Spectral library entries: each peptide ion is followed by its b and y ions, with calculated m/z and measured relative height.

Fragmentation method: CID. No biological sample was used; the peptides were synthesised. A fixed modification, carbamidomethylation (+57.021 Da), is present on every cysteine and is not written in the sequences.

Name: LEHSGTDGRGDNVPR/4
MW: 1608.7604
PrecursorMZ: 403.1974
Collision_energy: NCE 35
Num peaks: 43
136.589 2 y2++
175.119 3 y1+
186.124 1 y3++
190.600 1 b3++
234.116 1 b4++
243.134 2 b2+
243.145 2 y4++
262.627 1 b5++
272.172 85 y2+
300.659 1 y5++
313.151 3 b6++
329.165 1 y9+++
329.169 1 y6++
337.493 1 b10+++
362.848 3 y10+++
370.664 10 b7++
371.240 10 y3+
375.836 7 b11+++
380.193 4 b3+
381.855 1 y11+++
407.220 1 y7++
410.866 1 y12+++
413.850 3 b12+++
435.731 32 y8++
446.873 2 b13+++
456.552 5 y13+++
467.225 1 b4+
477.225 1 b9++
479.224 1 b14+++
485.283 4 y4+
493.244 66 y9++
499.566 28 y14+++
505.736 1 b10++
524.246 2 b5+
543.768 7 y10++
563.250 3 b11++
572.279 3 y11++
615.795 3 y12++
620.271 100 b12++
625.294 1 b6+
657.331 1 y6+
669.805 2 b13++
740.321 1 b7+

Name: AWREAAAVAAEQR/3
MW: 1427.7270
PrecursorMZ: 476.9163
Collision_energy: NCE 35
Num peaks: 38
175.119 2 y1+
207.616 1 b3++
216.614 1 y3++
252.132 3 y4++
258.124 1 b2+
272.137 1 b4++
287.651 20 y5++
303.178 11 y2+
307.656 1 b5++
337.185 18 y6++
343.174 3 b6++
372.704 5 y7++
378.693 13 b7++
408.222 1 y8++
414.225 43 b3+
428.227 68 b8++
432.220 39 y3+
463.746 100 b9++
499.264 24 b10++
503.257 78 y4+
508.262 1 y10++
543.267 2 b4+
563.786 8 b11++
574.294 72 y5+
586.313 1 y11++
614.305 3 b5+
627.815 7 b12++
673.363 7 y6+
679.352 1 y12++
685.342 6 b6+
744.400 2 y7+
756.379 22 b7+
815.437 1 y8+
855.447 15 b8+
886.474 1 y9+
926.484 2 b9+
997.521 1 b10+
1126.564 1 b11+

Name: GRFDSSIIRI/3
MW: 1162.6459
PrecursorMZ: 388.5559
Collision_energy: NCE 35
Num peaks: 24
132.102 4 y1+
181.103 1 b3++
201.147 7 y3++
214.130 1 b2+
257.689 24 y4++
282.132 7 b5++
288.203 9 y2+
301.205 7 y5++
325.648 19 b6++
344.721 11 y6++
361.198 6 b3+
382.190 26 b7++
401.287 100 y3+
402.235 21 y7++
438.732 5 b8++
475.769 4 y8++
476.225 4 b4+
514.371 22 y4+
516.783 17 b9++
563.257 6 b5+
601.403 3 y5+
650.289 18 b6+
688.435 1 y6+
763.373 3 b7+

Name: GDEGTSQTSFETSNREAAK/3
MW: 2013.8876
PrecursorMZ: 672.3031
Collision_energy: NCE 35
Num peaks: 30
218.150 1 y2+
289.187 2 y3+
302.098 6 b3+
359.120 2 b4+
388.206 1 y7++
418.230 1 y4+
438.730 2 y8++
460.167 7 b5+
503.252 3 y9++
547.199 4 b6+
574.331 1 y5+
576.786 6 y10++
620.302 10 y11++
670.826 1 y12++
688.374 1 y6+
734.855 26 y13++
775.406 1 y7+
776.306 1 b8+
778.371 100 y14++
828.895 39 y15++
857.406 97 y16++
863.861 1 b16++
876.453 2 y8+
899.380 1 b17++
934.898 2 b18++
1005.496 1 y9+
1010.406 1 b10+
1139.449 2 b11+
1152.564 1 y10+
1441.571 1 b14+

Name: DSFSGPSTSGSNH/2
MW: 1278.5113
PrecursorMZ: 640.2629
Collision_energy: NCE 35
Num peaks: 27
203.066 2 b2+
270.120 1 y2+
345.146 1 y7++
350.135 10 b3+
357.152 3 y3+
393.672 3 y8++
414.173 16 y4+
422.183 3 y9++
437.167 26 b4+
465.699 10 y10++
494.188 16 b5+
501.205 32 y5+
539.233 61 y11++
582.749 5 y12++
591.241 2 b6+
602.253 13 y6+
678.273 5 b7+
689.285 4 y7+
779.321 11 b8+
786.338 100 y8+
843.359 84 y9+
866.353 7 b9+
923.374 2 b10+
930.391 71 y10+
1010.406 2 b11+
1077.460 3 y11+
1124.449 2 b12+

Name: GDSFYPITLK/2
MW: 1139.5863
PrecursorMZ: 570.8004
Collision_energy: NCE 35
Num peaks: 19
173.056 1 b2+
260.088 9 b3+
260.197 9 y2+
286.194 1 y5++
361.245 51 y3+
367.726 1 y6++
407.156 13 b4+
441.260 1 y7++
474.329 2 y4+
484.776 30 y8++
542.290 6 y9++
571.381 1 y5+
667.272 1 b6+
734.445 100 y6+
780.356 4 b7+
881.404 12 b8+
881.513 12 y7+
968.545 4 y8+
994.488 3 b9+

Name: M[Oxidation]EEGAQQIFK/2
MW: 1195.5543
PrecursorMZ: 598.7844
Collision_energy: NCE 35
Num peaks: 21
277.085 27 b2+
294.181 34 y2+
332.195 1 y5++
367.713 1 y6++
396.224 1 y7++
406.128 38 b3+
407.265 22 y3+
460.745 3 y8++
463.149 5 b4+
525.267 1 y9++
534.186 9 b5+
535.324 29 y4+
662.245 8 b6+
663.382 31 y5+
734.420 15 y6+
790.304 10 b7+
791.441 100 y7+
903.388 31 b8+
920.484 76 y8+
1049.526 6 y9+
1050.456 19 b9+

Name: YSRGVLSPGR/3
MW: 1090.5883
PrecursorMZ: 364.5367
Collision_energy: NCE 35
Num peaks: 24
165.100 28 y3++
175.119 1 y1+
208.616 21 y4++
232.140 9 y2+
251.103 2 b2+
265.158 12 y5++
282.150 9 b5++
314.692 1 y6++
329.193 100 y3+
338.692 34 b6++
343.203 1 y7++
382.208 24 b7++
407.204 1 b3+
416.225 52 y4+
421.254 4 y8++
430.735 1 b8++
459.246 1 b9++
464.225 1 b4+
464.770 8 y9++
529.309 11 y5+
563.294 16 b5+
628.378 1 y6+
676.378 9 b6+
763.410 8 b7+

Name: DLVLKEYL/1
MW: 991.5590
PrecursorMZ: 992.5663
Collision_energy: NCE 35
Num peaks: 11
295.165 1 y2+
328.187 6 b3+
424.208 1 y3+
441.271 13 b4+
552.303 15 y4+
569.366 8 b5+
665.387 18 y5+
698.408 59 b6+
764.455 12 y6+
861.472 100 b7+
877.539 22 y7+

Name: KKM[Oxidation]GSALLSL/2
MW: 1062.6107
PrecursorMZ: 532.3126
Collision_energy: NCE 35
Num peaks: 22
219.134 42 y2+
257.197 3 b2+
274.647 1 b5++
310.165 1 b6++
332.218 7 y3+
366.707 14 b7++
404.233 4 b3+
423.249 100 b8++
445.302 1 y4+
461.254 2 b4+
466.765 83 b9++
468.265 1 y9++
516.339 1 y5+
548.286 4 b5+
603.371 1 y6+
619.323 8 b6+
660.393 1 y7+
732.407 36 b7+
807.428 3 y8+
845.491 59 b8+
932.523 5 b9+
935.523 8 y9+

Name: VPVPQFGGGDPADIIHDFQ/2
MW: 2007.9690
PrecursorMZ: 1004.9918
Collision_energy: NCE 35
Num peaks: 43
294.145 1 y2+
296.197 1 b3+
393.250 1 b4+
409.172 1 y3+
521.308 2 b5+
528.261 2 y9++
546.231 16 y4+
585.775 1 y10++
614.286 1 y11++
659.315 30 y5+
668.377 4 b6+
671.307 1 y13++
725.398 2 b7+
772.399 15 y6+
782.420 2 b8+
800.910 13 b16++
808.871 3 y15++
839.441 4 b9+
857.397 100 y16++
858.423 46 b17++
887.426 9 y7+
906.931 6 y17++
931.957 35 b18++
954.468 57 b10+
955.458 24 y18++
958.463 3 y8+
1051.521 1 b11+
1055.516 67 y9+
1122.558 5 b12+
1170.543 2 y10+
1227.564 3 y11+
1237.585 18 b13+
1284.585 4 y12+
1341.607 12 y13+
1350.669 8 b14+
1463.753 17 b15+
1488.675 9 y14+
1600.812 3 b16+
1616.734 1 y15+
1713.787 11 y16+
1715.839 1 b17+
1812.855 2 y17+
1862.907 1 b18+